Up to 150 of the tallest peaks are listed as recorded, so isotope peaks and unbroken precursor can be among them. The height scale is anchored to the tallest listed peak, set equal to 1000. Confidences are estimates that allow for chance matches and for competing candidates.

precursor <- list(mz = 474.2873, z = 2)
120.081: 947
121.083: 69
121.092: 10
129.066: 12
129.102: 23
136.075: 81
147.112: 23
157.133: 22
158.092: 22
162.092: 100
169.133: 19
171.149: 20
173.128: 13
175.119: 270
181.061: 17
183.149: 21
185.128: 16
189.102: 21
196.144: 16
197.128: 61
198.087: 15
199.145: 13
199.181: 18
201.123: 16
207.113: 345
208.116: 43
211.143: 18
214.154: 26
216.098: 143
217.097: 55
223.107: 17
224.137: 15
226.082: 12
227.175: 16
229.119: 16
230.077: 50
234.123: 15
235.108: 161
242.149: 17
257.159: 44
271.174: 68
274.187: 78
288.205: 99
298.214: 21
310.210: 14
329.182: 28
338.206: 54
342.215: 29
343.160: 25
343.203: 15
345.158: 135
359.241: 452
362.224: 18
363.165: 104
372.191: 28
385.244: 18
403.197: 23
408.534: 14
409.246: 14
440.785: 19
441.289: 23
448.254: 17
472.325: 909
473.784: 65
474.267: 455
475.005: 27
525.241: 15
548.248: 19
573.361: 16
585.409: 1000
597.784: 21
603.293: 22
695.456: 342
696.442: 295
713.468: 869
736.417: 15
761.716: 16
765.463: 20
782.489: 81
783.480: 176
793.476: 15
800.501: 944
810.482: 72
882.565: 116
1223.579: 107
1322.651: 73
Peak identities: 120.081 -> imm. F; 121.083 -> imm. F 13C; 157.133 -> internal LA-CO; 158.092 -> y1-NH3; 175.119 -> y1; 185.128 -> internal LA; 198.087 -> internal SQ-H2O; 199.181 -> internal LL-CO; 207.113 -> a2; 208.116 -> a2 13C; 214.154 -> internal QL-CO; 216.098 -> internal SQ; 217.097 -> b2-H2O; 227.175 -> internal LL; 235.108 -> b2; 242.149 -> internal QL; 271.174 -> y2-NH3; 288.205 -> y2; 298.214 -> internal LLA; 329.182 -> internal SQL; 342.215 -> y3-NH3; 345.158 -> b3-H2O; 359.241 -> y3; 363.165 -> b3; 472.325 -> y4; 585.409 -> y5; 696.442 -> y6-NH3; 713.468 -> y6; 782.489 -> y7-H2O; 783.480 -> y7-NH3; 800.501 -> y7
Peptide candidates:
1) FSQLLALR | firm, 99%
Modifications: none | Calculated monoisotopic mass: 946.5600 Da | Error: +0.0 ppm | Share of listed intensity explained: 75% | Cleavages seen: 7 of 7 | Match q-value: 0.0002 | Observed mass: 946.560 Da | Stretches of unproven order: none

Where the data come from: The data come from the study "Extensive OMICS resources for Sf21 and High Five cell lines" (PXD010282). Species in the dataset: Spodoptera frugiperda and Trichoplusia ni. The sample: strain: High Five; material: cells; extract: tryptic peptides, high pH reversed-phase prefractionated; method: MaxQuant Andromeda peak list, HCD FTMS. Cleavage enzyme: trypsin. The peak lists were processed by MaxQuant, which moves fragments of known charge to their 1+ m/z.